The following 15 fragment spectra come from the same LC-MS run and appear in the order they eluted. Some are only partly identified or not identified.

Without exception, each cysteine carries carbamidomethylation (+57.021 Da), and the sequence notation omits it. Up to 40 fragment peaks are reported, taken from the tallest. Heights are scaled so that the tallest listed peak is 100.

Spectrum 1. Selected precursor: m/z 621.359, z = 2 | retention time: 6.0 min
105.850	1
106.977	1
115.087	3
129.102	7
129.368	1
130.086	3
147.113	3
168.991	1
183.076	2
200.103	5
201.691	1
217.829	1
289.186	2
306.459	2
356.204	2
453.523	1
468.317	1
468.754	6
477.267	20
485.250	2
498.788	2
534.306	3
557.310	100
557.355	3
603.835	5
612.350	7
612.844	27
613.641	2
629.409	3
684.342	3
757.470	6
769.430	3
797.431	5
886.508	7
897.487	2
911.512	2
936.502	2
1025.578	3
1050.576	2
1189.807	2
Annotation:
147.113  y_1
289.186  y_3
629.409  y_6
757.470  y_7
886.508  y_8
200.103  b_2
356.204  b_3
485.250  b_4
684.342  b_6
797.431  b_7
477.267  b_8(2+)
129.102  y_1-18
130.086  y_1-17
1025.578  y_9-17
183.076  b_2-17
936.502  b_8-17
468.754  b_8-17(2+)
769.430  a_7
612.350  parent-18(2+)
612.844  parent-17(2+)
Putative peptide: AQREQAIRAAK - 99%
Mods: none
Species: Mus musculus
Order not shown by the fragments: A1-Q2

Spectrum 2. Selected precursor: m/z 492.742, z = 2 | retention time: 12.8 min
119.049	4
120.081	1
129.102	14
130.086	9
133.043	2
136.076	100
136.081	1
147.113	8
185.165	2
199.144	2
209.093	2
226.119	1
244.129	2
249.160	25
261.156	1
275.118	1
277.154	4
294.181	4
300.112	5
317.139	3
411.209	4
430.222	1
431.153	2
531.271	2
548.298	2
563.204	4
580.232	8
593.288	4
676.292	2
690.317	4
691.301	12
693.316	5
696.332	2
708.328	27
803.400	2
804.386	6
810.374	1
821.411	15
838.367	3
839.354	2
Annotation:
147.113  y_1
261.156  y_2
548.298  y_4
708.328  y_5
821.411  y_6
411.209  y_6(2+)
277.154  b_2
593.288  b_4
838.367  b_6
129.102  y_1-18
130.086  y_1-17
244.129  y_2-17
531.271  y_4-17
691.301  y_5-17
804.386  y_6-17
249.160  a_2
810.374  a_6
317.139  CR internal
430.222  LCR internal
133.043  immonium C(cam)
136.076  immonium Y
Putative peptide: YLCRMNK - 99%
Mods: only the fixed ones
Species: Mus musculus
Order not shown by the fragments: none

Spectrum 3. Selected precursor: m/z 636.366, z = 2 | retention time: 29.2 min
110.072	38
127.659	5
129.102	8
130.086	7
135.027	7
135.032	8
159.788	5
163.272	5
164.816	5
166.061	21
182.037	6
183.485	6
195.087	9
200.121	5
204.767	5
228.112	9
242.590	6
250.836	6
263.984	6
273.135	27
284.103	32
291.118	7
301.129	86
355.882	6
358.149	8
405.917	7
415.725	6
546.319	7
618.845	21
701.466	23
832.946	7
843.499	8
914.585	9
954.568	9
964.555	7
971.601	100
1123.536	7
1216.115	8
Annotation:
701.466  y_6
914.585  y_8
971.601  y_9
301.129  b_2
358.149  b_3
129.102  y_1-18
130.086  y_1-17
954.568  y_9-17
546.319  y_10-17(2+)
273.135  a_2
195.087  HG internal
110.072  immonium H
Putative peptide: YHGNVTLLRAK - 90%
Mods: none
Species: Mus musculus
Order not shown by the fragments: Y1-H2, N4-V5, T6-K11

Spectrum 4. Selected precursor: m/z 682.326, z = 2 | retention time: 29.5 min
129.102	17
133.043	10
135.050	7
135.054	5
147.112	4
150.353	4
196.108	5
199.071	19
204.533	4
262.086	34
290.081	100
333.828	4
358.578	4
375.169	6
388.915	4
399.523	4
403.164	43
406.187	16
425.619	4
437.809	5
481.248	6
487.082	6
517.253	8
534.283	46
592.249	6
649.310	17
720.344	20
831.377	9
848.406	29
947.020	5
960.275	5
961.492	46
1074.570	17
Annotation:
147.112  y_1
534.283  y_4
649.310  y_5
720.344  y_6
848.406  y_7
961.492  y_8
481.248  y_8(2+)
1074.570  y_9
290.081  b_2
403.164  b_3
129.102  y_1-18
517.253  y_4-17
831.377  y_7-17
133.043  a_1
262.086  a_2
375.169  a_3
Putative peptide: CEILQADARCK - 99%
Mods: only the fixed ones
Species: Mus musculus
Order not shown by the fragments: C1-E2, A8-C10

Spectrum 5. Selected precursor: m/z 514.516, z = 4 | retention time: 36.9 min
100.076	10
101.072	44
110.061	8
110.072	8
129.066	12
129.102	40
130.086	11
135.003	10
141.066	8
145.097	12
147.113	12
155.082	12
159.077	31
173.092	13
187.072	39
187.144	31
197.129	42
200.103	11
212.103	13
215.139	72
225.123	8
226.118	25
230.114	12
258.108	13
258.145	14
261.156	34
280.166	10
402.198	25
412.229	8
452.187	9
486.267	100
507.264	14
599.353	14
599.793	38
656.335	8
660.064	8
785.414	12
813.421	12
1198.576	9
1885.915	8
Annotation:
147.113  y_1
412.229  y_3
200.103  y_5(3+)
813.421  y_7
1198.576  y_11
599.793  y_11(2+)
656.335  y_12(2+)
173.092  b_2
402.198  b_4
129.102  y_1-18
130.086  y_1-17
258.145  y_2-17
155.082  b_2-18
145.097  a_2
258.108  GEA internal
452.187  GEHQ internal
101.072  immonium Q
110.072  immonium H
Putative peptide: ATQTLQTLGEAQSKGEHQK - 90%
Mods: none
Species: Mus musculus
Order not shown by the fragments: A1-T2, Q3-T4, L5-T7, G9-Q12, S13-K14, G15-E16, H17-Q18

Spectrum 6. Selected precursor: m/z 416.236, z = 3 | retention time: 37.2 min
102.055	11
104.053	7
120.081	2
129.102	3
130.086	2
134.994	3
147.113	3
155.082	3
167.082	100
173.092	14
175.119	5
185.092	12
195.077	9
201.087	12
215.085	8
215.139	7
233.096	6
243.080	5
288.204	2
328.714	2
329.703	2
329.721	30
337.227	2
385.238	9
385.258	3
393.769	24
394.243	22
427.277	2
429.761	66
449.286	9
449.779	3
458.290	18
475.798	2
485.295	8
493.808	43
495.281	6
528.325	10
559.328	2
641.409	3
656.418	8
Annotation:
147.113  y_1
337.227  y_5(2+)
393.769  y_6(2+)
458.290  y_7(2+)
493.808  y_8(2+)
559.328  y_9(2+)
129.102  y_1-18
130.086  y_1-17
656.418  y_5-17
328.714  y_5-17(2+)
385.258  y_6-17(2+)
449.286  y_7-18(2+)
449.779  y_7-17(2+)
485.295  y_8-17(2+)
243.080  b_2-18
102.055  a_1
233.096  a_2
104.053  immonium M
Putative peptide: EMAELTRLRK - 99%
Mods: none
Species: Mus musculus
Order not shown by the fragments: T6-R9

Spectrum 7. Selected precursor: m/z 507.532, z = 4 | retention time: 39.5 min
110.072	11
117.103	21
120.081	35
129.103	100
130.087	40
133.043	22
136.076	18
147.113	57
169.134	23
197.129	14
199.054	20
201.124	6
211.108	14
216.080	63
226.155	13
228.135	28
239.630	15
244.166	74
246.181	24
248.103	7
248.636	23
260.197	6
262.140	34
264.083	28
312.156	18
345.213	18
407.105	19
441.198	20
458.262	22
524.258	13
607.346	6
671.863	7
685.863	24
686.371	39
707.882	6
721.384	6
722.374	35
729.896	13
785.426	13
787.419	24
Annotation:
147.113  y_1
262.140  y_2
458.262  y_4
524.258  b_4
685.863  b_11(2+)
721.384  b_12(2+)
785.426  b_13(2+)
129.103  y_1-18
130.087  y_1-17
312.156  PVD internal
110.072  immonium H
120.081  immonium F
Putative peptide: ERTHFTVRLTEAKPVDK - 90%
Mods: none
Species: Mus musculus
Order not shown by the fragments: E1-H4, F5-E11, P14-V15

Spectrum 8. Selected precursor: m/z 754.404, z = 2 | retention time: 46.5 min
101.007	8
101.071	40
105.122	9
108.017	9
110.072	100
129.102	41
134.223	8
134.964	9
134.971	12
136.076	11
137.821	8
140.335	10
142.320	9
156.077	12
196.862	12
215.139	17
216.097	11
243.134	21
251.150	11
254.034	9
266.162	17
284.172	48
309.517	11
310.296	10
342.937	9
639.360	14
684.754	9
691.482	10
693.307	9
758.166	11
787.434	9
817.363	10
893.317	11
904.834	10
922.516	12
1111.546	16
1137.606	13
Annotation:
284.172  y_2
922.516  y_7
1137.606  y_9
243.134  b_2
1111.546  b_9
129.102  y_1-18
266.162  y_2-18
215.139  a_2
101.071  immonium Q
110.072  immonium H
Putative peptide: IEQSQHLFQIHK - 90%
Mods: none
Order not shown by the fragments: I1-E2, S4-Q5, H6-Q9, H11-K12

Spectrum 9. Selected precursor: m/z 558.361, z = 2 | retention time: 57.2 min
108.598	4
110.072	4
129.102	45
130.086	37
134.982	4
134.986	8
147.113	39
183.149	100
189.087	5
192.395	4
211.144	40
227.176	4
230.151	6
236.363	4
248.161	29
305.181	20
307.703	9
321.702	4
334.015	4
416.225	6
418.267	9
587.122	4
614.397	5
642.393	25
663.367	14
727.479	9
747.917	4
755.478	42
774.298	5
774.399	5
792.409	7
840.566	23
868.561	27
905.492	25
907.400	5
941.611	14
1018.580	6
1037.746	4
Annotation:
147.113  y_1
248.161  y_2
189.087  b_2
416.225  b_4
642.393  b_6
321.702  b_6(2+)
755.478  b_7
868.561  b_8
129.102  y_1-18
130.086  y_1-17
230.151  y_2-18
614.397  a_6
727.479  a_7
840.566  a_8
Putative peptide: TSARILLLTK - 99%
Mods: none
Species: Mus musculus
Order not shown by the fragments: T1-S2, A3-R4

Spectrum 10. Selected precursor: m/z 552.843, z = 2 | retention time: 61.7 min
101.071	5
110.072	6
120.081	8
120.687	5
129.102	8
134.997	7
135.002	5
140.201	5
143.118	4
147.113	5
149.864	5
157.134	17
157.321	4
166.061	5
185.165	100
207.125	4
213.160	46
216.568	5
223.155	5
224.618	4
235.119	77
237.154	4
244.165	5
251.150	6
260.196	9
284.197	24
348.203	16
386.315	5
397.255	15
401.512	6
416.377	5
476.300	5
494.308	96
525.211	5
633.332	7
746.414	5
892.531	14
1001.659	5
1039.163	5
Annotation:
147.113  y_1
260.196  y_2
397.255  y_3
494.308  y_4
892.531  y_8
213.160  b_2
284.197  b_3
129.102  y_1-18
476.300  y_4-18
185.165  a_2
207.125  PH-28 internal
223.155  HI-28 internal
235.119  PH internal
251.150  HI internal
348.203  PHI internal
110.072  immonium H
Putative peptide: LVAIVDPHIK - 99%
Mods: none
Species: Mus musculus
Order not shown by the fragments: L1-V2, I4-D6

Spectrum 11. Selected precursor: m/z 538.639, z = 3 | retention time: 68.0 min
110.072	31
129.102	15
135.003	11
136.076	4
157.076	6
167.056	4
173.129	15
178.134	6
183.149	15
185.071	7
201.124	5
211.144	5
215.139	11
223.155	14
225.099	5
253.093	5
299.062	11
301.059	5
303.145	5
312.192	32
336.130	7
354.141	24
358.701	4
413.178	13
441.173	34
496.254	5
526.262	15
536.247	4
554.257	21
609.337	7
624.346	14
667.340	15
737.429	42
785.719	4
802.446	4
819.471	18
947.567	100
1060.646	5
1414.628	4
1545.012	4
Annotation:
554.257  y_4
667.340  y_5
947.567  b_9
1060.646  b_10
129.102  y_1-18
536.247  y_4-18
136.076  immonium Y
Putative peptide: IYGLTKATVIEMFK - 60%; or something else - 40%

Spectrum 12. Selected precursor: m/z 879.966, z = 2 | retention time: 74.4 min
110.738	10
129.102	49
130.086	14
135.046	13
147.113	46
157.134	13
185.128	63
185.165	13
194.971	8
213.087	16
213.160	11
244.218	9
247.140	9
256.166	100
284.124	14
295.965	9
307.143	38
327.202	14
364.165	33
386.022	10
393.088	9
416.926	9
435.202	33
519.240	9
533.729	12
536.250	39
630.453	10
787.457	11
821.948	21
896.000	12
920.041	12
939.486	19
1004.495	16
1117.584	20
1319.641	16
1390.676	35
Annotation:
147.113  y_1
1004.495  y_8
1117.584  y_9
1319.641  y_11
1390.676  y_12
185.128  b_2
256.166  b_3
129.102  y_1-18
130.086  y_1-17
157.134  a_2
327.202  AALA internal
Putative peptide: LAALASDISEDRLQEK - 90%
Mods: none
Species: Mus musculus
Order not shown by the fragments: L1-A2, S6-D7, S9-E15
Looks chimeric with: DVRPITEQIAVTAGCK, charge 2, m/z 879.47; its peaks: y_2 307.143, y_3 364.165, y_4 435.202, y_5 536.250, b_8 939.486

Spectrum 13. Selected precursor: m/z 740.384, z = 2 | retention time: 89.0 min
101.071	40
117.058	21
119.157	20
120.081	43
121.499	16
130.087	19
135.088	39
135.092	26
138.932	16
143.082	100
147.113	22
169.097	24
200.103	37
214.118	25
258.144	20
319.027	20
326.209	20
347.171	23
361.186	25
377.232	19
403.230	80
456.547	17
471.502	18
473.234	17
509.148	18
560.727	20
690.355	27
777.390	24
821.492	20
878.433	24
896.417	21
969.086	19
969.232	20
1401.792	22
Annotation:
147.113  y_1
403.230  y_4
690.355  y_6
777.390  y_7
878.433  y_8
143.082  b_2
214.118  b_3
130.087  y_1-17
258.144  y_2-17
200.103  AQ internal
347.171  AQF internal
101.071  immonium Q
120.081  immonium F
Putative peptide: AAAQFLTSTWGAQK - 98%
Mods: none
Species: Mus musculus
Order not shown by the fragments: Q4-L6, T9-W10, G11-Q13

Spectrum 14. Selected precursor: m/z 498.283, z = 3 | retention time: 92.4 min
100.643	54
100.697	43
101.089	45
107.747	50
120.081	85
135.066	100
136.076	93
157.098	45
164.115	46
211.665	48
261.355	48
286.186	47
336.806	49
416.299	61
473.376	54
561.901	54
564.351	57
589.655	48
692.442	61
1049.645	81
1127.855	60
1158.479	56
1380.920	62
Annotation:
416.299  y_3
692.442  y_5
1049.645  y_8
286.186  y_2-17
120.081  immonium F
136.076  immonium Y
Putative peptide: VPSCPFIYIIRK - 90%
Mods: only the fixed ones
Species: Mus musculus
Order not shown by the fragments: V1-C4, P5-I7, Y8-I9, I10-K12

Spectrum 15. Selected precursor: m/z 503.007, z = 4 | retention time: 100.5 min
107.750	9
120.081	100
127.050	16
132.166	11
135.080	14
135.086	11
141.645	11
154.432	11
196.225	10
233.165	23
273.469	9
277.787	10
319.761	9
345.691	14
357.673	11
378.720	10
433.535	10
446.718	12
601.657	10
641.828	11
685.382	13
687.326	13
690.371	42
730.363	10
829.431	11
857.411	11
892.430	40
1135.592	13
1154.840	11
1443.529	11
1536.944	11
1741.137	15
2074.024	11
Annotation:
690.371  y_5
345.691  y_5(2+)
892.430  y_7
446.718  y_7(2+)
687.326  b_7
120.081  immonium F
Putative peptide: GDGMRGLAVFISDIRNCK - 60%; or something else - 40%

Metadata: Sample from Mus musculus. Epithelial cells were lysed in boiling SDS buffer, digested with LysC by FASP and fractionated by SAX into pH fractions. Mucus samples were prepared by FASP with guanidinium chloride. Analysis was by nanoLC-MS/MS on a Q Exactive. Experimental condition: fraction: SAX fraction pH 11. The method of fragmentation was HCD.